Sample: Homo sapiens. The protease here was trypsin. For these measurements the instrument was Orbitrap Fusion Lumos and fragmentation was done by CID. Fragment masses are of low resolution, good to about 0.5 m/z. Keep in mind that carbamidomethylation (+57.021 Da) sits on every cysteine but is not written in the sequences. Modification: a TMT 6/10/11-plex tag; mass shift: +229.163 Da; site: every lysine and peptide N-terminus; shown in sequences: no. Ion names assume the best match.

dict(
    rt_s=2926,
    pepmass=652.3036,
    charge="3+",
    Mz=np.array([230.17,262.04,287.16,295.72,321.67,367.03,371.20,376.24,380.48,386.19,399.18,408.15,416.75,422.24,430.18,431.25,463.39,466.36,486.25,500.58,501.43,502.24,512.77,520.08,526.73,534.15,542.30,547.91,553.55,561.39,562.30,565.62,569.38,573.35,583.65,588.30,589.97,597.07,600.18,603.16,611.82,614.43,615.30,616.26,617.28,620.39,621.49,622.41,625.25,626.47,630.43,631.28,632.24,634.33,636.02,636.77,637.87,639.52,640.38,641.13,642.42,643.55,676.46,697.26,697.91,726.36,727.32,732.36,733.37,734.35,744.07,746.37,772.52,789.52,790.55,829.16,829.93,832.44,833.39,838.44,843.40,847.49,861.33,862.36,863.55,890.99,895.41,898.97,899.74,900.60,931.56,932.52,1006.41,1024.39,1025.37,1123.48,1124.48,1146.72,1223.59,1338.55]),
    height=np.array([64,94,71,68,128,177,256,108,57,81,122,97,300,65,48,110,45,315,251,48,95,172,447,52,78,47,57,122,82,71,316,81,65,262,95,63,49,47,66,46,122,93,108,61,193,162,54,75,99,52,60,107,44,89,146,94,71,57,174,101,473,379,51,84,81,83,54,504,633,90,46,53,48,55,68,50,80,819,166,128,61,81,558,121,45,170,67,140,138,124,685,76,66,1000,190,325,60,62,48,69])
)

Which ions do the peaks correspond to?
262.04: y_2 | 399.18: y_3 | 486.25: y_4 | 617.28: y_5 | 732.36: y_6 | 861.33: y_7 | 1024.39: y_8 | 512.77: y_8(2+) | 1123.48: y_9 | 562.30: y_9(2+) | 611.82: y_10(2+) | 431.25: b_2 | 502.24: b_3 | 573.35: b_4 | 733.37: b_5 | 832.44: b_6 | 416.75: b_6(2+) | 931.56: b_7 | 466.36: b_7(2+) | 547.91: b_8(2+) | 1223.59: b_9 | 1338.55: b_10 | 847.49: b_13(2+) | 890.99: b_14(2+) | 1006.41: y_8-18 | 726.36: b_11-18(2+) | 838.44: b_13-18(2+) | 734.35: b_5 iso1 | 833.39: b_6 iso1 | 862.36: y_7 iso1 | 932.52: b_7 iso1 | 1025.37: y_8 iso1 | 1124.48: y_9 iso1

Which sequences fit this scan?
  NSAACVVYEDMSHSR | almost certain, 99%

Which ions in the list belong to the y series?
y2, y3, y4, y5, y6, y7, y8, y9 and y10.

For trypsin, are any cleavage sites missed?
No site was missed.

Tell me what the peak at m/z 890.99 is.
You are looking at b_14(2+) at m/z 890.99, which corresponds to the first 14 residues (NSAACVVYEDMSHS), charge 2+.